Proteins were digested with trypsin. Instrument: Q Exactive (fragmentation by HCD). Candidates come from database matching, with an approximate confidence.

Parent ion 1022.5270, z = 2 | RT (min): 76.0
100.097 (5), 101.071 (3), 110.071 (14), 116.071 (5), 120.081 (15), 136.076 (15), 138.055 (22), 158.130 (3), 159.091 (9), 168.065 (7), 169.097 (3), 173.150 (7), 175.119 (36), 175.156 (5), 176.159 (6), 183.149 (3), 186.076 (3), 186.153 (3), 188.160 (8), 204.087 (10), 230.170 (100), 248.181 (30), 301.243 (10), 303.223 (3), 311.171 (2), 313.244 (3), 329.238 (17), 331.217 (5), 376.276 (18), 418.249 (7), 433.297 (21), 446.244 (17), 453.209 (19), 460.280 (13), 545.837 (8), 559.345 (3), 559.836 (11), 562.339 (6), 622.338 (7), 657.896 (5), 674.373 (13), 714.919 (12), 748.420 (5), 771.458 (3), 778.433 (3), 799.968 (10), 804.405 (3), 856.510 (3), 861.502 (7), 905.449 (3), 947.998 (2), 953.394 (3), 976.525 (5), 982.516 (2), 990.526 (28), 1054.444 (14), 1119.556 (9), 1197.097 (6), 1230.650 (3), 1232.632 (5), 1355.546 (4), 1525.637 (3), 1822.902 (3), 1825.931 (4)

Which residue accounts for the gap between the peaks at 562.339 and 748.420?
Delta = 186.081; match: tryptophan (W) (residue mass 186.079).

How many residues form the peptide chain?
13 residues long.

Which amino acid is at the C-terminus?
The residue is lysine (K).

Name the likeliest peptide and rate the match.
(+229.16)-TDM(+15.99)FQTVDLWEGK(+229.16), almost certain

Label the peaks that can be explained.
Q immonium 101.071
F immonium 120.081
W immonium 159.091
tag ion 230.170
a(1) 303.223
b(1) 331.217
y(1) 376.276
a(2) 418.249
y(2) 433.297
b(2) 446.244
y(3) 562.339
y(4) 748.420
b(5)-CH4SO 804.405
y(5) 861.502
y(6) 976.525
precursor-CH4SO++ 990.526
b(8)-CH4SO 1119.556
b(9)-CH4SO 1232.632

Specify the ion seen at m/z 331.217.
At m/z 331.217: b(1), corresponding to the first residue (T), charge 1+.

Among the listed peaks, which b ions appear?
b1 and b2.

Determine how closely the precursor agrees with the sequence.
The theoretical m/z is 1022.5267, which gives an error of +0.3 ppm.

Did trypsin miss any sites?
It has none.